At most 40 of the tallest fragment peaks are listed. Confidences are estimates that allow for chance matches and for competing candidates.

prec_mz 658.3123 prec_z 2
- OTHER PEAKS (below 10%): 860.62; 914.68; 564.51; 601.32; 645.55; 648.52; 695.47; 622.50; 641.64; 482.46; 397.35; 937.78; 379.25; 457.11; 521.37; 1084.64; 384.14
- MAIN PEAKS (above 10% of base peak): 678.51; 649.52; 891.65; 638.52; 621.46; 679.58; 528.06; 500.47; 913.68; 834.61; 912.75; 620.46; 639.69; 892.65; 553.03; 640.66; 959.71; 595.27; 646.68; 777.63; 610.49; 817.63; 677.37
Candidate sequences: {"GGFYGGVGGGQFGR": "99%"}
Mods: none
Formula: C59H82N18O17
Explained intensity: 69%
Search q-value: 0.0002
Neutral mass: 1314.610 Da
Residues whose order the peaks leave open: G1-F3, G10-Q11, G13-R14
Fragment annotation: 379.25 -> y3, 397.35 -> a4, 482.46 -> b5, 521.37 -> b6-H2O, 528.06 -> y11^2, 564.51 -> y5, 610.49 -> a7, 620.46 -> b7-H2O, 621.46 -> y6, 622.50 -> y6+i, 638.52 -> b7, 639.69 -> b7+i, 649.52 -> p-H2O^2, 678.51 -> y7, 679.58 -> y7+i, 695.47 -> b8, 777.63 -> y8, 834.61 -> y9, 891.65 -> y10, 892.65 -> y10+i, 937.78 -> b11, 1084.64 -> b12

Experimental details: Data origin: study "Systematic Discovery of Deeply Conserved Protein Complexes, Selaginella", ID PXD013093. This sample is of Selaginella moellendorffii origin. Native extract in Tris/NaCl/NP40 buffer; SEC or triple-column ion exchange (PolyWax, PolyWax, PolyCAT) HPLC fractionation; SP3 or ultrafiltration buffer exchange, reduction/alkylation, trypsin digest, C18 desalting; 75 min data-dependent LC-MS/MS on Orbitrap Fusion/Lumos. Proteins were subjected to digestion with trypsin. Spectra were acquired on Orbitrap Fusion Lumos. Fragment masses are of low resolution, good to about 0.5 m/z.